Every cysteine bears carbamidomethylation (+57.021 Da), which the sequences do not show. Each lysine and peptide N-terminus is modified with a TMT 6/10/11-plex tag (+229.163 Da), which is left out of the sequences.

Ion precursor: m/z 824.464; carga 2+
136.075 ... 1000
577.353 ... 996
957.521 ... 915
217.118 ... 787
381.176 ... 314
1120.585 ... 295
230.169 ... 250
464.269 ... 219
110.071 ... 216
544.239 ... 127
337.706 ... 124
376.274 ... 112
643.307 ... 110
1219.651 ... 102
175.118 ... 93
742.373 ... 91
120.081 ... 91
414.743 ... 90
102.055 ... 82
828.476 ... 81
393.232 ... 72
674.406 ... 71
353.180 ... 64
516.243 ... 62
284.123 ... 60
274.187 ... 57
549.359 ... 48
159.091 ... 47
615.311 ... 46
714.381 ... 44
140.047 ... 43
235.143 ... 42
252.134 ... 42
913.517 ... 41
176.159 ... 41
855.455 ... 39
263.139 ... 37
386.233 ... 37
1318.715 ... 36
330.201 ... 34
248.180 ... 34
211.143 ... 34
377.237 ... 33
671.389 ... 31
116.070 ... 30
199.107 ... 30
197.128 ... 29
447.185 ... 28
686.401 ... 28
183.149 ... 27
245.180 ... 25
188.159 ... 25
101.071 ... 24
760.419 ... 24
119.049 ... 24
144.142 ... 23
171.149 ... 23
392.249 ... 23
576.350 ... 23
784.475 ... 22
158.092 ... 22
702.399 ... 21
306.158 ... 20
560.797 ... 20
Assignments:
102.06  y1-H2O
136.08  immonium Y
183.15  int(LP-CO)
199.11  y2-H2O
211.14  int(LP)
217.12  y2
230.17  whole tag
235.14  int(YV-CO)
252.13  int(PPG)
263.14  int(YV)
284.12  int(PGE)
330.20  y3
381.18  int(PPGE)
393.23  b1
447.19  int(PGEY)
464.27  b2
544.24  int(PPGEY)
549.36  a3
577.35  b3
643.31  int(PPGEYV)
674.41  b4
828.48  b6
957.52  b7
1120.59  b8
1219.65  b9
1318.72  b10
Peptide matches:
* YALPPGEYVVIPT (near certain, 99%)
PTMs: only the fixed ones
Monoisotopic mass: 1646.9123 Da
Bonds covered: 10 of 12
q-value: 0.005
Source protein: Uncharacterized protein (NEMVEDRAFT_v1g243450, A7S7W7)
Organism: Nematostella vectensis
Neutral mass: 1646.913 Da

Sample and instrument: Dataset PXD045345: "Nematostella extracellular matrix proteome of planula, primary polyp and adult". The sample originates from Nematostella vectensis. The protein sample was treated with trypsin for digestion. MS/MS acquired on Q Exactive.